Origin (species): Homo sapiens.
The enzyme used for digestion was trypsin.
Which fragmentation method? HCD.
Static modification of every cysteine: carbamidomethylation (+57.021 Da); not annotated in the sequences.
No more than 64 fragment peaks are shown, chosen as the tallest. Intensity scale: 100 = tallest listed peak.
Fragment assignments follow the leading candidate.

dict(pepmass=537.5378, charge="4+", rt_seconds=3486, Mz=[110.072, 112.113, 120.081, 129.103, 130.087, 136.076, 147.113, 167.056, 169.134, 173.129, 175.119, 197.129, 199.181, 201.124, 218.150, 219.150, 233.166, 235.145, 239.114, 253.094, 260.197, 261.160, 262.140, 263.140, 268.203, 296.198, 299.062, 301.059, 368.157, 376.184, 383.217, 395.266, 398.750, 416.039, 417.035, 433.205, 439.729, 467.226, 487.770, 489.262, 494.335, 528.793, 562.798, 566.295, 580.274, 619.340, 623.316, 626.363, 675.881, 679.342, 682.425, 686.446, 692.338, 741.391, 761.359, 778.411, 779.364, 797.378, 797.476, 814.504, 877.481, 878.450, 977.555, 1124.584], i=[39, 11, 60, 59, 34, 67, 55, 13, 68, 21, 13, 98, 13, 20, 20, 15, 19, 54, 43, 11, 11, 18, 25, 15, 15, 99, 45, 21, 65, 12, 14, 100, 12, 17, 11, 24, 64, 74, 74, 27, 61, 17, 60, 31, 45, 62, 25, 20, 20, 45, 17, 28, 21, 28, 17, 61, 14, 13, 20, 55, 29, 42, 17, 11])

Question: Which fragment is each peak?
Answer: 147.113 y1 +K, 218.150 y2 +A, 626.363 y6, 741.391 y7 +D, 878.450 y8 +H, 439.729 y8++, 489.262 y9++ +V, 1124.584 y10 +F, 562.798 y10++, 619.340 y11++ +L, 675.881 y12++ +L, 239.114 b2 +TH, 368.157 b3 +E, 467.226 b4 +V, 566.295 b5 +V, 623.316 b6 +G, 797.378 b8 +SS, 129.103 y1-H2O, 130.087 y1-NH3, 201.124 y2-NH3, 692.338 b7-H2O, 779.364 b8-H2O, 110.072 imm. H, 120.081 imm. F

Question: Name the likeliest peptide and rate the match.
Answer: THEVVGSSLLFVHDHTGLAK (confidence 99%)

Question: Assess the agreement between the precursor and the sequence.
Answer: A theoretical m/z of 537.5366 puts the error at +2.3 ppm.

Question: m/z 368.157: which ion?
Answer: What appears at m/z 368.157 is b3, namely the first 3 residues (THE), charge 1+.

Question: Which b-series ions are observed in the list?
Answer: b2, b3, b4, b5, b6 and b8.